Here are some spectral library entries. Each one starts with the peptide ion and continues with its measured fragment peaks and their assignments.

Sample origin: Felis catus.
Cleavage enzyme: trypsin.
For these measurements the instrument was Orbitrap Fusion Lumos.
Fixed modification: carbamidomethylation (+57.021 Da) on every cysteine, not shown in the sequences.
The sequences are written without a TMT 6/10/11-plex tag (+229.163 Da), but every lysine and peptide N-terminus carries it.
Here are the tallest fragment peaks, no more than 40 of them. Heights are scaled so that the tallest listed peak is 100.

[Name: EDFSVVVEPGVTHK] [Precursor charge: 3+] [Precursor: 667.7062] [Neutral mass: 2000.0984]
mass  Height  ion
110.071  26.0  imm H
155.081  12.3  internal-PG
230.169  25.2  cleaved tag
254.149  8.5  internal-PGV
257.170  22.1  y2²⁺
307.694  14.0  y3²⁺
337.186  7.5
376.274  52.7  y1
385.738  9.1  y5²⁺
395.201  8.3  internal-GVTH
434.265  53.4  y6²⁺
453.741  8.2
460.222  7.8
474.239  12.2  b2
489.780  8.9  y7-H2O²⁺
491.302  7.2
513.333  39.1  y2
527.279  7.1
541.276  10.3
573.307  7.5
614.380  46.6  y3
621.306  12.1  b3
686.388  8.3
690.328  18.9  b4-H2O
708.338  42.2  b4
725.401  25.1
770.469  16.4  y5
779.413  10.9  a5
789.396  13.2  b5-H2O
807.406  100.0  b5
857.454  8.3
867.522  68.1  y6
906.473  87.8  b6
921.521  32.5
926.473  8.7
944.486  21.2
978.555  9.2  y7-H2O
996.563  7.8  y7
1005.541  29.6  b7
1134.583  32.8  b8
Probability: 99%

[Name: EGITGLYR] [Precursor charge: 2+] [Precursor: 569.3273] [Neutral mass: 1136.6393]
mass  Height  ion
110.071  6.2
112.087  6.3  imm R-NH3
136.075  40.4  imm Y
158.092  16.5  y1-NH3
175.118  62.2  y1
206.092  12.0
230.170  34.2  cleaved tag
248.180  9.0
306.680  9.5
321.155  34.5  y2-NH3
331.217  11.9  a1
335.191  11.4
338.181  4.5  y2
359.212  22.8  b1
376.275  6.7
416.233  11.4  b2
434.239  4.5  y3-NH3
501.322  15.2  a3
508.286  8.4  y4
529.317  19.0  b3
547.313  26.9
551.298  5.0
560.320  25.7  parent-H2O²⁺
592.307  4.5  y5-NH3
609.333  15.9  y5
630.364  17.7  b4
643.358  4.4
669.375  5.8  b5-H2O
687.385  100.0  b5
772.473  39.5  a6
779.438  48.8  y7
800.468  78.9  b6
908.479  22.5
935.534  10.5  a7
962.495  6.0
963.524  28.7  b7
965.501  8.4
979.515  37.8
980.518  81.7
982.525  79.8
Probability: 99%

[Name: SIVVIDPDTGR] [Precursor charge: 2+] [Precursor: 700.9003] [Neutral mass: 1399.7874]
mass  Height  ion
110.071  37.0
136.075  38.8
158.092  9.2  y1-NH3
175.118  23.8  y1
178.237  33.3
226.117  13.0
230.169  87.5  cleaved tag
248.180  17.2
333.187  43.1  y3
376.275  41.2
401.265  44.0
430.285  19.1  b2
458.309  9.9
473.328  10.3
529.353  29.8  b3
545.267  100.0  y5
549.970  16.3
594.314  9.5
627.877  13.5
628.013  9.3
628.427  11.6  b4
628.887  17.5
629.425  12.0
637.862  9.4
647.401  11.9
668.366  12.3
669.356  15.6
679.389  11.1
692.907  18.2
738.444  24.7
741.509  9.2  b5
769.924  16.6
856.530  27.6  b6
857.533  55.7
948.227  9.3
960.523  9.5
962.512  9.9
972.052  12.9
1186.627  11.5
1246.672  13.3
Probability: 99%

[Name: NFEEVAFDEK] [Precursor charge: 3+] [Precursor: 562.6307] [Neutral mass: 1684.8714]
mass  Height  ion
102.055  5.4  imm E
110.071  2.3
120.080  35.7  imm F
175.118  1.8
191.117  6.9  internal-AF-CO
217.096  2.2
219.112  2.1  internal-AF
230.169  19.6  cleaved tag
235.107  3.4  internal-FD-CO
241.081  2.7
245.076  1.7  internal-DE
248.180  2.0
263.102  5.2  internal-FD
310.665  2.0
344.212  5.1  b1
375.186  2.8
376.275  57.7  y1
433.297  1.9
447.312  2.1
449.278  4.6
487.306  7.1  y2-H2O
491.280  12.2  b2
505.317  41.6  y2
527.302  1.9
544.327  5.5
572.349  3.0
592.328  1.6  a3
602.332  4.8  y3-H2O
619.337  2.8
620.338  50.9  y3
721.369  12.8  a4
748.361  4.8
749.363  100.0  b4
767.410  30.2  y4
820.436  9.2  y5-H2O
838.447  12.8  y5
847.435  1.8
848.431  36.5  b5
891.472  2.6  a6
919.468  28.3  b6
Probability: 99%

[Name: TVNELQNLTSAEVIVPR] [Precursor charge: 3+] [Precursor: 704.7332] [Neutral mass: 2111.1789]
mass  Height  ion
110.071  24.2
120.080  42.1
136.075  34.6
175.118  51.8  y1
178.239  32.9
229.117  24.4  internal-EV
230.169  100.0  cleaved tag
255.145  20.3  y2-NH3
272.171  38.7  y2
314.186  26.2
337.189  31.6
361.211  30.7
371.241  26.0  y3
376.275  97.6
394.731  21.3
430.284  22.0  b2
474.293  41.1
475.344  22.1
489.360  25.1
514.780  27.9
544.328  22.7  b3
571.323  42.3
605.277  22.1
645.376  23.8  a4
673.370  94.2  b4
675.346  31.9
716.411  31.7
717.415  35.1
720.375  21.1
783.470  43.8  y7
786.452  78.9  b5
870.500  53.1  y8
875.409  21.8
914.510  45.7  b6
924.419  32.5
925.417  33.9
948.484  30.0
971.549  88.1  y9
1028.549  31.2  b7
1198.670  20.6  y11
Probability: 99%